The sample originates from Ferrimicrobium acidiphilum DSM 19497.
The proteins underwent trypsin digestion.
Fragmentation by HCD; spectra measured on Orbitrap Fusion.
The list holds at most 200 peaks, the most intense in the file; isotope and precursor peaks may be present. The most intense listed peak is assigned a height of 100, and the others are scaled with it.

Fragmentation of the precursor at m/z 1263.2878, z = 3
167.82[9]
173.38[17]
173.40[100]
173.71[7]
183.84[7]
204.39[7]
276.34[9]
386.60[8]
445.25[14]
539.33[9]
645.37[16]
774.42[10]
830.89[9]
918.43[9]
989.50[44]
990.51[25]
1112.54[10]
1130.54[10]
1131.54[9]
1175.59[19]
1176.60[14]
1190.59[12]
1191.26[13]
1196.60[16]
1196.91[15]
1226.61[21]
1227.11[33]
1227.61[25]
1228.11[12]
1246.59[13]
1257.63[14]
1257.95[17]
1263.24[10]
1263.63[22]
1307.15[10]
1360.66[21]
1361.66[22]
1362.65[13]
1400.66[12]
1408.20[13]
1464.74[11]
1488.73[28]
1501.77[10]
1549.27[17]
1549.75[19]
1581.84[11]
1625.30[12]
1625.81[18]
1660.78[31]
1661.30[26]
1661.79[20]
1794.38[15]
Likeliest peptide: ISPAVASWC(+57.02)GPKPITLGYLDGN(+0.98)GANAWSQESLAQAR at M+1 0.85
Elemental formula: C167H256N46O53S | Monoisotopic mass: 3785.8472 Da | Bond coverage: 12 of 35 | Observed mass: 3786.842 Da (M+1 peak) | Order not fixed by the main ion series: I1-A6, S7-C9, G10-I14, T15-D20, G21-N22, G23-A24, S28-Q29, S31-L32, A33-R36
Marked peaks: y4 at 445.25, b6 at 539.33, y6 at 645.37, y7 at 774.42, y16^2 at 830.89, y9 at 989.50, y9 iso1 at 990.51, y10 at 1175.59, y10 iso1 at 1176.60, y11 at 1246.59, y12 at 1360.66, y12 iso1 at 1361.66, y27^2 at 1408.20, b14 at 1464.74, y14 at 1488.73, y16 at 1660.78, y16 iso1 at 1661.79